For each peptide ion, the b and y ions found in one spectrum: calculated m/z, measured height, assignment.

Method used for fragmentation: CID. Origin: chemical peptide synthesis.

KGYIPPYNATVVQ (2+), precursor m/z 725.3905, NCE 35
-----
246.145  234 y2
345.213  32 y3
349.187  9 b3
410.224  22 b7++
446.261  42 y4
462.271  999 b4
467.245  20 b8++
517.298  19 y5
553.287  44 b10++
559.324  50 b5
602.822  332 b11++
631.341  54 y6
652.356  963 b12++
656.377  58 b6
794.404  21 y7
819.440  43 b7
891.457  40 y8
933.483  53 b8
988.510  903 y9
1004.520  94 b9
1101.594  25 y10
1105.568  108 b10
1204.636  771 b11
1303.704  584 b12
1321.679  20 y12
-----

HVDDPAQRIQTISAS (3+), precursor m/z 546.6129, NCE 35
-----
177.087  24 y2
234.098  8 b4++
237.135  20 b2
264.119  135 y3
282.624  5 b5++
318.143  26 b6++
352.162  9 b3
377.203  43 y4
382.172  15 b7++
438.251  15 y8++
460.223  74 b8++
467.188  255 b4
478.251  112 y5
502.280  97 y9++
516.765  87 b9++
537.799  198 y10++
564.241  21 b5
580.794  222 b10++
586.325  54 y11++
606.309  38 y6
631.318  228 b11++
635.278  26 b6
643.839  3 y12++
687.860  999 b12++
701.352  17 y13++
719.393  28 y7
731.376  606 b13++
763.337  5 b7
766.894  892 b14++
875.495  13 y8
919.438  2 b8
1003.553  4 y9
1032.522  1 b9
-----

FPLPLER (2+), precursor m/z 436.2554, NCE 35
-----
175.119  51 y1
245.128  226 b2
257.653  46 y4++
304.162  37 y2
314.195  316 y5++
358.213  568 b3
362.721  512 y6++
417.246  192 y3
455.265  102 b4
514.298  999 y4
568.349  17 b5
627.382  440 y5
697.392  36 b6
724.435  80 y6
-----